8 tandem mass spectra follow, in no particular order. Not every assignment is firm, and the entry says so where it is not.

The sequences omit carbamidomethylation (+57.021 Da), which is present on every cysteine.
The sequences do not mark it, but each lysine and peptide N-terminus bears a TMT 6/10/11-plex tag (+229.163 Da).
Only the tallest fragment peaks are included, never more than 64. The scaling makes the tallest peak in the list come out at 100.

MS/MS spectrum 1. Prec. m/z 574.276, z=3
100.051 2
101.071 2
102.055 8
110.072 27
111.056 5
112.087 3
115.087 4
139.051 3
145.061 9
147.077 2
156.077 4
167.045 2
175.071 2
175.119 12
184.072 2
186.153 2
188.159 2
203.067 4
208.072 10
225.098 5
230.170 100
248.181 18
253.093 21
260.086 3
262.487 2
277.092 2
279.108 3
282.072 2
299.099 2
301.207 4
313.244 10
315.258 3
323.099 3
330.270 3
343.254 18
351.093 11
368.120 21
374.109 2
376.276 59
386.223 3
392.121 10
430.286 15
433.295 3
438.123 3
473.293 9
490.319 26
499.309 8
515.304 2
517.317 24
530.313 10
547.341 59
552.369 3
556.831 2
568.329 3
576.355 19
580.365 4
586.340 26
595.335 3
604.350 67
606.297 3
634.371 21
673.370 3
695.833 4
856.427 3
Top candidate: LSSSSS[+79.9663]NDSGNK, leaning, 75%; or LSSSS[+79.9663]SNDSGNK, doubtful, 20%; or LSSS[+79.9663]SSNDSGNK, doubtful, 5%
The peaks do not settle the modification site.
Identified fragments for the first candidate:
100.051 2 ?
101.071 2 ?
102.055 8 ?
110.072 27 ?
111.056 5 ?
112.087 3 ?
115.087 4 ?
139.051 3 ?
145.061 9 internal-SG
147.077 2 internal-SS-CO
156.077 4 ?
167.045 2 ?
175.071 2 internal-SS
175.119 12 ?
184.072 2 ?
186.153 2 ?
188.159 2 ?
203.067 4 internal-DS
208.072 10 ?
225.098 5 ?
230.170 100 tag ion
248.181 18 ?
253.093 21 ?
260.086 3 internal-DSG
262.487 2 ?
277.092 2 ?
279.108 3 ?
282.072 2 ?
299.099 2 ?
301.207 4 ?
313.244 10 ?
315.258 3 a1
323.099 3 ?
330.270 3 ?
343.254 18 b1
351.093 11 ?
368.120 21 ?
374.109 2 ?
376.276 59 y1
386.223 3 ?
392.121 10 ?
430.286 15 b2
433.295 3 ?
438.123 3 ?
473.293 9 y2-NH3
490.319 26 y2
499.309 8 b3-H2O
515.304 2 ?
517.317 24 b3
530.313 10 y3-NH3
547.341 59 y3
552.369 3 ?
556.831 2 ?
568.329 3 ?
576.355 19 a4
580.365 4 ?
586.340 26 b4-H2O
595.335 3 ?
604.350 67 b4
606.297 3 ?
634.371 21 y4
673.370 3 b5-H2O
695.833 4 ?
856.427 3 ?

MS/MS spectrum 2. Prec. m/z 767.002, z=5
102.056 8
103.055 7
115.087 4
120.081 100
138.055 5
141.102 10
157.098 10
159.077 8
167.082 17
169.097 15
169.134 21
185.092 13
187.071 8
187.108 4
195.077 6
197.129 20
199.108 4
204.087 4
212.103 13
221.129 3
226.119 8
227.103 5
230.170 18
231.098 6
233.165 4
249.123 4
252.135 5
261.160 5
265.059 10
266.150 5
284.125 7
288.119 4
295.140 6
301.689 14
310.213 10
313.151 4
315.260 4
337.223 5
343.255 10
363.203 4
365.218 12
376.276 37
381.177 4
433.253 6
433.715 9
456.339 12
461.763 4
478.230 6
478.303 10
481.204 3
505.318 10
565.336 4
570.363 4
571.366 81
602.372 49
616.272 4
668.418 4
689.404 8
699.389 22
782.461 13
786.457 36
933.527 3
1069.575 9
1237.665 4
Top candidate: no reliable match

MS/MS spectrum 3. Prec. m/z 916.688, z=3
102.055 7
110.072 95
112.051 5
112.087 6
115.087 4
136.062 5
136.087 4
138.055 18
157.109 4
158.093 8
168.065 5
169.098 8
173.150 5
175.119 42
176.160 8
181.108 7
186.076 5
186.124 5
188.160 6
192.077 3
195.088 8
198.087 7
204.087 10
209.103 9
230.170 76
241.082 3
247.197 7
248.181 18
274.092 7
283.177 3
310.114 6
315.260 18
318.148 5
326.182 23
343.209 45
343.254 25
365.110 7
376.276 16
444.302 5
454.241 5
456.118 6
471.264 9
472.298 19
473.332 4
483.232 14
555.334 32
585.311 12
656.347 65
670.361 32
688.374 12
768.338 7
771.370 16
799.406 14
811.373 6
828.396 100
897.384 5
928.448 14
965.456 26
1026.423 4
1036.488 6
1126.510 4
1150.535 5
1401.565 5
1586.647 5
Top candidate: IET[+79.9663]DEEES[+79.9663]CDNAHGDANQPAR with an M+1 precursor, confident, 99%
Identified fragments:
102.055 7 immonium E
110.072 95 immonium H
112.051 5 ?
112.087 6 immonium R-NH3
115.087 4 ?
136.062 5 ?
136.087 4 ?
138.055 18 ?
157.109 4 y1-H2O
158.093 8 y1-NH3
168.065 5 ?
169.098 8 internal-PA
173.150 5 ?
175.119 42 y1
176.160 8 ?
181.108 7 internal-AH-CO
186.076 5 ?
186.124 5 ?
188.160 6 ?
192.077 3 ?
195.088 8 internal-HG
198.087 7 ?
204.087 10 ?
209.103 9 internal-AH
230.170 76 tag ion
241.082 3 ?
247.197 7 ?
248.181 18 ?
274.092 7 ?
283.177 3 ?
310.114 6 internal-HGD
315.260 18 a1
318.148 5 ?
326.182 23 y3-NH3
343.209 45 y3
343.254 25 b1
365.110 7 ?
376.276 16 ?
444.302 5 a2
454.241 5 y4-NH3
456.118 6 ?
471.264 9 y4
472.298 19 b2
473.332 4 ?
483.232 14 y9++
555.334 32 b3-H3PO4
585.311 12 y5
656.347 65 y6
670.361 32 b4-H3PO4
688.374 12 ?
768.338 7 b4
771.370 16 y7
799.406 14 b5-H3PO4
811.373 6 y8-NH3
828.396 100 y8
897.384 5 b5
928.448 14 b6-H3PO4
965.456 26 y9
1026.423 4 b6
1036.488 6 y10
1126.510 4 ?
1150.535 5 y11
1401.565 5 ?
1586.647 5 ?

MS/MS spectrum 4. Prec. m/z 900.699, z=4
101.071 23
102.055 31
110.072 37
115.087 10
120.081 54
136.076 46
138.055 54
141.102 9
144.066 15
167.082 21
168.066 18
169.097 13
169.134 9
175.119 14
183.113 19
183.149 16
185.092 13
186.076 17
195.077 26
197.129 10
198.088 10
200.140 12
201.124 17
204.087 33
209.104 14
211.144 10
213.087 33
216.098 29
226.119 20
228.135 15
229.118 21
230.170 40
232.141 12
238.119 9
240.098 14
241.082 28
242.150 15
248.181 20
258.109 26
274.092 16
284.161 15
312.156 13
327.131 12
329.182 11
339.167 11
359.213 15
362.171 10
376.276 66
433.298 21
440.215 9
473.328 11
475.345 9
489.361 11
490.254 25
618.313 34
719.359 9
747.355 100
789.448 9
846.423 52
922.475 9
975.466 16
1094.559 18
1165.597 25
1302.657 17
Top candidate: no reliable match

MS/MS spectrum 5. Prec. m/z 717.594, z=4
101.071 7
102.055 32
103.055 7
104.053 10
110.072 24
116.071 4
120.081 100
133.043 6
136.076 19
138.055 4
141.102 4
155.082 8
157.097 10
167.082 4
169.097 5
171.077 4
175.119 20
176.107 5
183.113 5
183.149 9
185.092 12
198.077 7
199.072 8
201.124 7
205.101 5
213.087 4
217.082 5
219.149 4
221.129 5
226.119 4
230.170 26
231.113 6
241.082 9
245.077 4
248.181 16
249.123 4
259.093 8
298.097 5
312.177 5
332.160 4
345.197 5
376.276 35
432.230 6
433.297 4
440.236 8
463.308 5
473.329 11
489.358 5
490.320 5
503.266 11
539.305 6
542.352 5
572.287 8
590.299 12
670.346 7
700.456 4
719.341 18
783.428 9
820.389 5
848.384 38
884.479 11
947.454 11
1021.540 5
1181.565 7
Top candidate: DSASEEVFTTMASVCHTLMVQHR with an M+2 precursor, confident, 99%
Identified fragments:
101.071 7 immonium Q
102.055 32 immonium E
103.055 7 ?
104.053 10 immonium M
110.072 24 immonium H
116.071 4 ?
120.081 100 immonium F
133.043 6 immonium C(cam)
136.076 19 ?
138.055 4 ?
141.102 4 ?
155.082 8 ?
157.097 10 ?
167.082 4 ?
169.097 5 ?
171.077 4 ?
175.119 20 y1
176.107 5 ?
183.113 5 ?
183.149 9 ?
185.092 12 ?
198.077 7 ?
199.072 8 internal-SE-H2O
201.124 7 ?
205.101 5 ?
213.087 4 ?
217.082 5 internal-SE
219.149 4 ?
221.129 5 internal-FT-CO
226.119 4 ?
230.170 26 tag ion
231.113 6 internal-MV
241.082 9 internal-EE-H2O
245.077 4 ?
248.181 16 ?
249.123 4 internal-FT
259.093 8 internal-EE
298.097 5 internal-CH
312.177 5 y2
332.160 4 ?
345.197 5 b1
376.276 35 ?
432.230 6 b2
433.297 4 ?
440.236 8 y3
463.308 5 ?
473.329 11 ?
489.358 5 ?
490.320 5 ?
503.266 11 b3
539.305 6 y4
542.352 5 ?
572.287 8 b4-H2O
590.299 12 b4
670.346 7 y5
700.456 4 ?
719.341 18 b5
783.428 9 y6
820.389 5 a6
848.384 38 b6
884.479 11 y7
947.454 11 b7
1021.540 5 y8
1181.565 7 y9

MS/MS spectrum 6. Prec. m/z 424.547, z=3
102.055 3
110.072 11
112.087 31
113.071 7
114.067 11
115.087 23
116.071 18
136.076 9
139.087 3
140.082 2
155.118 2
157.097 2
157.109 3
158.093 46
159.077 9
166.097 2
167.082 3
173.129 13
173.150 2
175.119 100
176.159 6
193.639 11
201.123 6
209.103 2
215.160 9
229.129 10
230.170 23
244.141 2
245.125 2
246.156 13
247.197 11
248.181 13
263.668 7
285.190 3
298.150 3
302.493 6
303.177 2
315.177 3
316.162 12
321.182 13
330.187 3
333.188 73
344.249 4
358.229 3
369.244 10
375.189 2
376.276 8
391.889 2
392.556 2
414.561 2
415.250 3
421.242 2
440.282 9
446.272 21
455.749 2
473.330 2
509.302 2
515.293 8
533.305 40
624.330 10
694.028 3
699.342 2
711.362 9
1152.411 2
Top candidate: RAS[+79.9663]DSLSAR, confident, 99%
Identified fragments:
102.055 3 ?
110.072 11 ?
112.087 31 immonium R-NH3
113.071 7 ?
114.067 11 ?
115.087 23 ?
116.071 18 ?
136.076 9 ?
139.087 3 ?
140.082 2 ?
155.118 2 ?
157.097 2 ?
157.109 3 y1-H2O
158.093 46 y1-NH3
159.077 9 internal-SA
166.097 2 ?
167.082 3 ?
173.129 13 internal-SL-CO
173.150 2 ?
175.119 100 y1
176.159 6 ?
193.639 11 b1++
201.123 6 internal-SL
209.103 2 ?
215.160 9 ?
229.129 10 y2-NH3
230.170 23 tag ion
244.141 2 ?
245.125 2 ?
246.156 13 y2
247.197 11 ?
248.181 13 ?
263.668 7 b3-H3PO4++
285.190 3 ?
298.150 3 ?
302.493 6 ?
303.177 2 ?
315.177 3 y3-H2O
316.162 12 y3-NH3
321.182 13 b4-H3PO4++
330.187 3 ?
333.188 73 y3
344.249 4 ?
358.229 3 ?
369.244 10 ?
375.189 2 ?
376.276 8 ?
391.889 2 precursor-H3PO4+++
392.556 2 ?
414.561 2 ?
415.250 3 ?
421.242 2 b6-H3PO4++
440.282 9 b2-NH3
446.272 21 y4
455.749 2 ?
473.330 2 ?
509.302 2 ?
515.293 8 y5-H2O
533.305 40 y5
624.330 10 ?
694.028 3 ?
699.342 2 ?
711.362 9 ?
1152.411 2 ?

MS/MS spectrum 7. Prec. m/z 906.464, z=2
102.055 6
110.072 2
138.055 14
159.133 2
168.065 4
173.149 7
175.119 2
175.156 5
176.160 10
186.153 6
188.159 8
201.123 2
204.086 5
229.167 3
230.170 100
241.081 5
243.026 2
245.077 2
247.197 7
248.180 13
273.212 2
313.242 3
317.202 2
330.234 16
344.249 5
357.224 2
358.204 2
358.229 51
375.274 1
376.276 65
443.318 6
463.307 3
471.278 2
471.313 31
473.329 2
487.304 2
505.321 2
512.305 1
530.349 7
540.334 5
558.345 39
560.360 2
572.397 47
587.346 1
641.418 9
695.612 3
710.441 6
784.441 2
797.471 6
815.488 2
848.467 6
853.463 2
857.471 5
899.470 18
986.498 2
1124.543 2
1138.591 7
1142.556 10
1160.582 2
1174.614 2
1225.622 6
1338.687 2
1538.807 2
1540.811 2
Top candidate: QLSPEDSSS[+79.9663]PVK, fairly confident, 90%; or QLSPEDSS[+79.9663]SPVK, doubtful, 5%
The peaks do not settle the modification site.
Identified fragments for the first candidate:
102.055 6 immonium E
110.072 2 ?
138.055 14 ?
159.133 2 ?
168.065 4 ?
173.149 7 ?
175.119 2 ?
175.156 5 ?
176.160 10 ?
186.153 6 ?
188.159 8 ?
201.123 2 internal-LS
204.086 5 ?
229.167 3 ?
230.170 100 tag ion
241.081 5 ?
243.026 2 ?
245.077 2 internal-ED
247.197 7 ?
248.180 13 ?
273.212 2 ?
313.242 3 ?
317.202 2 ?
330.234 16 a1
344.249 5 ?
357.224 2 ?
358.204 2 ?
358.229 51 b1
375.274 1 ?
376.276 65 y1
443.318 6 a2
463.307 3 ?
471.278 2 ?
471.313 31 b2
473.329 2 ?
487.304 2 ?
505.321 2 ?
512.305 1 ?
530.349 7 a3
540.334 5 b3-H2O
558.345 39 b3
560.360 2 ?
572.397 47 y3
587.346 1 ?
641.418 9 y4-H3PO4
695.612 3 ?
710.441 6 ?
784.441 2 b5
797.471 6 ?
815.488 2 y6-H3PO4
848.467 6 ?
853.463 2 ?
857.471 5 precursor-H3PO4++
899.470 18 b6
986.498 2 b7
1124.543 2 ?
1138.591 7 ?
1142.556 10 b9-H3PO4
1160.582 2 ?
1174.614 2 ?
1225.622 6 ?
1338.687 2 ?
1538.807 2 ?
1540.811 2 ?

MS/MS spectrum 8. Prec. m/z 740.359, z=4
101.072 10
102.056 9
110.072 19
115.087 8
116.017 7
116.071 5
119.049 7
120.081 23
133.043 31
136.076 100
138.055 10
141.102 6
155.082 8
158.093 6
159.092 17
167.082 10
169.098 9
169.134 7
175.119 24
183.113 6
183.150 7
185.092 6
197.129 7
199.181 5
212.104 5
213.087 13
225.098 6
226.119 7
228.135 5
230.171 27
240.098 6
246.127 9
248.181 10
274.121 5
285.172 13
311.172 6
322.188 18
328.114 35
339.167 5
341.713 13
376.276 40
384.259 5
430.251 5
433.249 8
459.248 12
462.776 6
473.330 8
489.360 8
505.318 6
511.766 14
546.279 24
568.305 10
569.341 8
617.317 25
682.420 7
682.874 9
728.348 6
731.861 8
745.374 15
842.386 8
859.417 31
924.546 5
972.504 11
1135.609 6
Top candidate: RNS[+79.9663]LIELPDDYSCLLNQASHFR with an M+1 precursor, confident, 99%
Identified fragments:
101.072 10 immonium Q
102.056 9 immonium E
110.072 19 immonium H
115.087 8 ?
116.017 7 ?
116.071 5 ?
119.049 7 ?
120.081 23 immonium F
133.043 31 immonium C(cam)
136.076 100 immonium Y
138.055 10 ?
141.102 6 ?
155.082 8 ?
158.093 6 y1-NH3
159.092 17 ?
167.082 10 ?
169.098 9 ?
169.134 7 ?
175.119 24 y1
183.113 6 ?
183.150 7 ?
185.092 6 internal-PD-CO
197.129 7 ?
199.181 5 ?
212.104 5 ?
213.087 13 internal-PD
225.098 6 internal-SH
226.119 7 ?
228.135 5 internal-LN
230.171 27 tag ion
240.098 6 ?
246.127 9 internal-CL-CO
248.181 10 ?
274.121 5 internal-CL
285.172 13 b3-H3PO4++
311.172 6 ?
322.188 18 y2
328.114 35 internal-PDD
339.167 5 ?
341.713 13 b4-H3PO4++
376.276 40 ?
384.259 5 ?
430.251 5 ?
433.249 8 ?
459.248 12 y3
462.776 6 b6-H3PO4++
473.330 8 ?
489.360 8 ?
505.318 6 ?
511.766 14 b6++
546.279 24 y4
568.305 10 b7++
569.341 8 b3-H3PO4
617.317 25 y5
682.420 7 b4-H3PO4
682.874 9 b10-H3PO4++
728.348 6 y6-NH3
731.861 8 b10++
745.374 15 y6
842.386 8 y7-NH3
859.417 31 y7
924.546 5 b6-H3PO4
972.504 11 y8
1135.609 6 b7

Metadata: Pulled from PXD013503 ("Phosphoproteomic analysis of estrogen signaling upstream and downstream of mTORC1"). Taxon: Homo sapiens. Instrument of acquisition: Q Exactive.